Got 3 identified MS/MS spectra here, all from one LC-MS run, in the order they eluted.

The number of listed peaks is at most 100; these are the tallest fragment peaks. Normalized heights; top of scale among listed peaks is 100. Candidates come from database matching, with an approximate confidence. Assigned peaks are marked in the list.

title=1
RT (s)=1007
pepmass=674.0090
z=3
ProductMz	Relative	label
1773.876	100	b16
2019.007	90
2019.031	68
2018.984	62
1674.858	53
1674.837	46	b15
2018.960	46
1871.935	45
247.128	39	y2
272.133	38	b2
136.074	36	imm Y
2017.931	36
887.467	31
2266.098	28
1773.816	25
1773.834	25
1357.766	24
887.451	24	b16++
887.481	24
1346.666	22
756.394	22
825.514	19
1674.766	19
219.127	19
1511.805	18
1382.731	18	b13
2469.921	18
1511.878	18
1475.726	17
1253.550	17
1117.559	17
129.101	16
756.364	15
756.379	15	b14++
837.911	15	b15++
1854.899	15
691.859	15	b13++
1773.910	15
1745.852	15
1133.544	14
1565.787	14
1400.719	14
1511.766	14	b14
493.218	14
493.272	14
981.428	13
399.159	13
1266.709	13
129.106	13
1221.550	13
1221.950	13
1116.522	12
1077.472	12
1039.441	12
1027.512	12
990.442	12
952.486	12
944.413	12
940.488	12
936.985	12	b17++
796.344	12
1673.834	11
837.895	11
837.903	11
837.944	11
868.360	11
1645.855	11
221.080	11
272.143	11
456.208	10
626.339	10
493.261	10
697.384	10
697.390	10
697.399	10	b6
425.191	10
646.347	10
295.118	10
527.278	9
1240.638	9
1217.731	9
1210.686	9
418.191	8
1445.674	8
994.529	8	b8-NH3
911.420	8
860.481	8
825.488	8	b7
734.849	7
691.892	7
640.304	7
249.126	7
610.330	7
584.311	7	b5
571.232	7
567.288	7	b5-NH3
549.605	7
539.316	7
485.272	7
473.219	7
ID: RDPSKIKWGDAGAEYVVE [99%]
Calculated mass: 2019.0062 Da
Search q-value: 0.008

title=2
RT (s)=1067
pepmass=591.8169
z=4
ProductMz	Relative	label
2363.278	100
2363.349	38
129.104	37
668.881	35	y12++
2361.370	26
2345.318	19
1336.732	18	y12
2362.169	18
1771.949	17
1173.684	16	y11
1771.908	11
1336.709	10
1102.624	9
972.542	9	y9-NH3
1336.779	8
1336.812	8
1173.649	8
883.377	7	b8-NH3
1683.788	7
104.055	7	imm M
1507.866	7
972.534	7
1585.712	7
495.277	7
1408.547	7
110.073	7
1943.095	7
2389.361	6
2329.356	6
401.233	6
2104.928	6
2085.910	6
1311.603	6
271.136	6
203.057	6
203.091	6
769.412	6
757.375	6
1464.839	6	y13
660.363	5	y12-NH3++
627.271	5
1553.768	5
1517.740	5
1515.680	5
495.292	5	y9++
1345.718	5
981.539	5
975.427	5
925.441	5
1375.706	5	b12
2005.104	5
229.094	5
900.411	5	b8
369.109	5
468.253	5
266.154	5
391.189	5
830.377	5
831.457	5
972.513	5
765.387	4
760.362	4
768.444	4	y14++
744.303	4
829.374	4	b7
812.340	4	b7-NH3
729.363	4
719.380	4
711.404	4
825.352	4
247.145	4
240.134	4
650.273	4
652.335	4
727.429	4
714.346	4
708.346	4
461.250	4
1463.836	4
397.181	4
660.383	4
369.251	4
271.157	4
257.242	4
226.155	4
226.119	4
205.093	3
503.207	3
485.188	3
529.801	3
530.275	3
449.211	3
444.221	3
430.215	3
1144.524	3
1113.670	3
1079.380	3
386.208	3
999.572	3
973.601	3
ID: DDEKLNNAKYAISMARKIGAR [90%]
Calculated mass: 2363.2380 Da
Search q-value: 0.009

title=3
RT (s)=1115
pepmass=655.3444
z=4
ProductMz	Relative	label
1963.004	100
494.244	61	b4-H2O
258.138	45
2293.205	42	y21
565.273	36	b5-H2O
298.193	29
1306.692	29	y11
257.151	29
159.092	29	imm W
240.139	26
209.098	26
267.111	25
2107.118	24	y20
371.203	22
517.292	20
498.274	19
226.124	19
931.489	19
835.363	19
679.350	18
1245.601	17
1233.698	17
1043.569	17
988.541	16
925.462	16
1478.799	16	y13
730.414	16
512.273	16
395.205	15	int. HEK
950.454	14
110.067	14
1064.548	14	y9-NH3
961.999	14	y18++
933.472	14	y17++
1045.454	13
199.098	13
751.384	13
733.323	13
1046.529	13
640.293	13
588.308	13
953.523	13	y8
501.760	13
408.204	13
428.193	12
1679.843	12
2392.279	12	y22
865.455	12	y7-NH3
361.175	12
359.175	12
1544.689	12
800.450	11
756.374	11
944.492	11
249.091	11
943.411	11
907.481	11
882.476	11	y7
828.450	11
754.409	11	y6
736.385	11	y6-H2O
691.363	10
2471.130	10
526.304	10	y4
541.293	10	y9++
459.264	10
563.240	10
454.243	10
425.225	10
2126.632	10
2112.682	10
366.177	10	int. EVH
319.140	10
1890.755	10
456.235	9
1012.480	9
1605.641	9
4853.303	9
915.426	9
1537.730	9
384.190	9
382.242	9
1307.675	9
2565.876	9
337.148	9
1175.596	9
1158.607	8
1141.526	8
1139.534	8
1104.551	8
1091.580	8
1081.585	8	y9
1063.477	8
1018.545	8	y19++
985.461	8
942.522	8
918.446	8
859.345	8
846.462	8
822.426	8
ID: EPVWAIGTGKTATPQQAQEVHEKL [99%]
Calculated mass: 2617.3500 Da
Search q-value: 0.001

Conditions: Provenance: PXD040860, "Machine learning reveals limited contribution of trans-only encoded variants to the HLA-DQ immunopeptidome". The sample was sourced from Homo sapiens. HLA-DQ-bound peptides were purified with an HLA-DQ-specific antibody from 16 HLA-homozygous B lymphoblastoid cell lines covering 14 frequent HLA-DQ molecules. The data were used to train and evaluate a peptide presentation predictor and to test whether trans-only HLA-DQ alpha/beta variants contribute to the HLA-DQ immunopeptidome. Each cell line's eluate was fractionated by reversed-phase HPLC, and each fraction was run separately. Sample conditions: run type: fraction series; strain: IHW09052; material: HLA-homozygous B lymphoblastoid cells; medium: RPMI with 15% fetal bovine serum and sodium pyruvate; extract: HLA-DQ-bound peptides (SPVL3 antibody affinity eluate); fraction: RP-HPLC fraction 21. Data were acquired on peptides that had not been treated with a protease. The experiment used TripleTOF 5600 as its mass spectrometer.